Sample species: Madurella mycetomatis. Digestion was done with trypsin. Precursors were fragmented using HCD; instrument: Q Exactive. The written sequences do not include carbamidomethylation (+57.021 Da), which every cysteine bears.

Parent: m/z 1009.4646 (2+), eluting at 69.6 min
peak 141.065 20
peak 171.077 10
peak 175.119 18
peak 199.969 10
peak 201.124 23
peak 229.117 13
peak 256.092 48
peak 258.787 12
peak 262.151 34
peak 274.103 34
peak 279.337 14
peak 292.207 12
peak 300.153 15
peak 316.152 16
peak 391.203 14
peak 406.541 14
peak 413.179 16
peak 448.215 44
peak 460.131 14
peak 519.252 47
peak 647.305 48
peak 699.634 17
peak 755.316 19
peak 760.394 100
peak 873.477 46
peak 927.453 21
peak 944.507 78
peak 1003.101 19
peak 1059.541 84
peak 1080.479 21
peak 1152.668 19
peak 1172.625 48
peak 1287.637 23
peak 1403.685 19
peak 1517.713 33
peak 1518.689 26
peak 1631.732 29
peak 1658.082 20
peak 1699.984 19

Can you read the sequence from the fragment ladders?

The precursor at m/z 1009.4646, charge 2+, has a neutral mass of 2016.915 Da.

The y-ion series, read from the C-terminus, with a start of 19.018 (water plus a proton):
y1 175.119: +156.101 = R
y2 262.151: +87.032 = S
y 448.215: +186.064 = maybe W, or A + D, or E + G; order not shown
y 519.252: +71.037 = A
y 647.305: +128.053 = Q
y 760.394: +113.089 = L/I
y 873.477: +113.083 = L/I
y 944.507: +71.030 = A
y 1059.541: +115.034 = D
y 1172.625: +113.084 = L/I
y 1517.713: +345.088 = a gap, not read here
MH+ - last y ion: 500.21 = a gap, not read here

From these steps alone: [gap 500.21][gap 345.088]LDALLQA[gap 186.064]SR. Read L as L or I.

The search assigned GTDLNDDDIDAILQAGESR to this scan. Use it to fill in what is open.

500.21 = GTDLN (calculated 500.223)
345.088 = DDD (calculated 345.081)
186.064 = GE (calculated 186.064)
Calculated mass 2016.924 Da; observed 2016.915 Da.

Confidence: almost certain, 99%
Annotation: 141.07 b2-18 | 175.12 y1 | 201.12 DL-28 internal | 229.12 DL internal | 256.09 b3-18 | 262.15 y2 | 274.10 b3 | 300.15 IDA internal | 448.22 y4 | 460.13 NDDD internal | 519.25 y5 | 647.31 y6 | 760.39 y7 | 873.48 y8 | 944.51 y9 | 1059.54 y10 | 1172.63 y11 | 1517.71 y14